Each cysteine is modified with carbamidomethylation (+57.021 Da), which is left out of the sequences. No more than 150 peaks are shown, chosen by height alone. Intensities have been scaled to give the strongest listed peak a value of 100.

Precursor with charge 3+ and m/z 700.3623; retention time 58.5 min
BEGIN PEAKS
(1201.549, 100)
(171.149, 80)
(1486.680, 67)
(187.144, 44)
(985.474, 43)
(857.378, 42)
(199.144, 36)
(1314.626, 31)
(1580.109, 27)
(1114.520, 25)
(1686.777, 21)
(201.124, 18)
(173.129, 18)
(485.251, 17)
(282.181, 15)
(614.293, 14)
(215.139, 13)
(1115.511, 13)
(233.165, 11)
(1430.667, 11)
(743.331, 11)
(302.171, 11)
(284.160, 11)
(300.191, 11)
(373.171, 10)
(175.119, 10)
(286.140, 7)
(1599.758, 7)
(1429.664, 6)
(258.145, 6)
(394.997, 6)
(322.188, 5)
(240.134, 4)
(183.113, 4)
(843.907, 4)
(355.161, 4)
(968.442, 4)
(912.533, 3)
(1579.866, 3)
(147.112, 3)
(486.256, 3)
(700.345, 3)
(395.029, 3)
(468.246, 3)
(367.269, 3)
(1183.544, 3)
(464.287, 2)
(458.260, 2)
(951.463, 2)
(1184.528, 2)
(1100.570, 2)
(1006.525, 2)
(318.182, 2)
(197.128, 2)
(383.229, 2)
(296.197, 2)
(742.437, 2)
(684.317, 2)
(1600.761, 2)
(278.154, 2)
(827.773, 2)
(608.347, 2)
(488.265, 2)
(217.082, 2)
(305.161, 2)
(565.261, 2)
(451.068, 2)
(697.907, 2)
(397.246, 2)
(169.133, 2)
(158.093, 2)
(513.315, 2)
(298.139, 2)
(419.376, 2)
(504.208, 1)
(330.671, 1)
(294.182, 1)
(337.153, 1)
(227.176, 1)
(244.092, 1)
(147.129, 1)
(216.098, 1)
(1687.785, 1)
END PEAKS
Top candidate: VVTLSLGDLSEKNEEYFR, probability 0.99
Organism: Schistosoma mansoni; Residues whose order the peaks leave open: none
Assignments:
- y1, 175.119
- y2, 322.188
- y3, 485.251
- y4, 614.293
- y5, 743.331
- y6, 857.378
- y7, 985.474
- y8, 1114.520
- y9, 1201.549
- y10, 1314.626
- y11, 1429.664
- y12, 1486.680
- y13, 1599.758
- y14^2, 843.907
- b2, 199.144
- b3, 300.191
- y1-NH3, 158.093
- y2-NH3, 305.161
- y7-NH3, 968.442
- y9-H2O, 1183.544
- y9-NH3, 1184.528
- b3-H2O, 282.181
- a2, 171.149
- internal VT-CO, 173.129
- internal VT-H2O, 183.113
- internal TL-CO, 187.144
- internal TL-H2O, 197.128
- internal VT, 201.124
- internal TL, 215.139
- internal NE-CO, 216.098
- internal SE, 217.082
- internal EK-H2O, 240.134
- internal NE, 244.092
- internal EK, 258.145
- internal TLS-H2O, 284.160
- internal LGD, 286.140
- internal TLS, 302.171
- internal SLGD, 373.171
- internal LSEK, 458.260
- y3+i, 486.256
- y13+i, 1600.761

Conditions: Origin (species): Schistosoma mansoni. Adult worms perfused from mice at 45 days, fixed in RNAlater, microdissected; sonicated, RapiGest denaturation, reduction/alkylation, trypsin digestion; nano-LC-MS/MS DDA on Q Exactive HF, Orbitrap Fusion (CID/HCD) or Q Exactive (geLC). The digesting enzyme was trypsin.